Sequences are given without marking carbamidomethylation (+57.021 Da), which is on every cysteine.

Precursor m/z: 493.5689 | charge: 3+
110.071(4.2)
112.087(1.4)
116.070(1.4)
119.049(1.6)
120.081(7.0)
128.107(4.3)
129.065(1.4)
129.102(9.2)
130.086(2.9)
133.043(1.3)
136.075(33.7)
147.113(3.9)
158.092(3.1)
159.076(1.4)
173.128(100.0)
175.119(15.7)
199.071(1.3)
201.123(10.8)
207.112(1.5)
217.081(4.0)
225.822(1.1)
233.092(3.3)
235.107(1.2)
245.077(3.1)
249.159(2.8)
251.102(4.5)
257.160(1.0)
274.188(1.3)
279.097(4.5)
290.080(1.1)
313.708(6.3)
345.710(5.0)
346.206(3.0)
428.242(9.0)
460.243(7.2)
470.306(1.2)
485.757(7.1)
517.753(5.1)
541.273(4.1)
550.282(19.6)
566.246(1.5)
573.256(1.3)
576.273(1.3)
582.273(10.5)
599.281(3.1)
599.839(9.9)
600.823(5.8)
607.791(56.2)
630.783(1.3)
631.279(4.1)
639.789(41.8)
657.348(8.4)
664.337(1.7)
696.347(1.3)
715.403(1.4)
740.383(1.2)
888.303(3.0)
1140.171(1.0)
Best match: SLDEDNDRLM[+15.9949]VR [99%]
PTMs: oxidation on M10
Calculated mass: 1477.6831 Da
Precursor error: +1.2 ppm
Protein's organism: Homo sapiens
Stretches of unproven order: S1-L2, N6-D7, R8-M10
Fragment ions: 112.087 immonium R-NH3, 158.092 y1-NH3, 173.128 a2, 175.119 y1, 201.123 b2, 217.081 DE-CO internal, 245.077 DE internal, 257.160 y2-NH3, 274.188 y2, 313.708 y5-CH4SO^2, 345.710 y5^2, 428.242 y7-CH4SO^2, 460.243 y7^2, 470.306 y4-CH4SO, 485.757 y8-CH4SO^2, 517.753 y8^2, 582.273 y9^2, 607.791 y10-CH4SO^2, 630.783 y10-H2O^2, 631.279 y10-NH3^2, 639.789 y10^2

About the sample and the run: Sample organism: Homo sapiens. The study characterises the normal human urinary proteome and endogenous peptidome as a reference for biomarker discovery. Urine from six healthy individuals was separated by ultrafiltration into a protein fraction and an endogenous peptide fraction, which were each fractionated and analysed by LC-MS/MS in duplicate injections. Experimental condition: material: urine; clinical group: healthy; extract: protein fraction (ultrafiltration retentate, digested); fraction: fraction 6; method: LC-MS/MS, Q Exactive. Tandem mass spectra were obtained by HCD.